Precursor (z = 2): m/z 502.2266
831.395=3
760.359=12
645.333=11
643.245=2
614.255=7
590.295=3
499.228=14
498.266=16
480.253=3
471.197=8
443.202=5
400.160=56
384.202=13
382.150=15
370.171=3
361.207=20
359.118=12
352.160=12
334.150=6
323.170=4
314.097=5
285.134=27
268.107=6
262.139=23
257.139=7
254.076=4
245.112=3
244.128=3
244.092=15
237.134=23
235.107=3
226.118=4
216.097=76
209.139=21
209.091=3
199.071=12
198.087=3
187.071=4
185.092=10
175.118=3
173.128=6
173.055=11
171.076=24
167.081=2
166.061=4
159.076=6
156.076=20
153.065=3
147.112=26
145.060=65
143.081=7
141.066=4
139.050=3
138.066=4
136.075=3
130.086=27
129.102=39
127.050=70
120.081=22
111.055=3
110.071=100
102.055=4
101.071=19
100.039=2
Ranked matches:
- (+57.02)-DADFHVDK, 0.80
- D(+57.02)ADFHVDK, 0.05
Neutral mass: 1002.439 Da
What each peak is, assuming the first: [(147.112, "y1"), (262.139, "y2"), (361.207, "y3"), (498.266, "y4"), (645.333, "y5"), (323.170, "y5(2+)"), (760.359, "y6"), (831.395, "y7"), (173.055, "b1"), (244.092, "b2"), (359.118, "b3"), (643.245, "b5"), (129.102, "y1-H2O"), (130.086, "y1-NH3"), (244.128, "y2-H2O"), (245.112, "y2-NH3"), (480.253, "y4-H2O"), (145.060, "a1"), (216.097, "a2"), (159.076, "internal AD-CO"), (187.071, "internal AD"), (209.139, "internal HV-CO"), (237.134, "internal HV"), (257.139, "internal FH-CO"), (285.134, "internal FH"), (352.160, "internal HVD"), (384.202, "internal FHV"), (400.160, "internal DFH"), (471.197, "internal ADFH"), (499.228, "internal DFHV"), (110.071, "Imm-H"), (120.081, "Imm-F")]

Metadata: Organism of origin: Rattus norvegicus. Sample conditions: method: nanoLC-MS/MS, data-dependent acquisition, label-free. Cleaved with trypsin.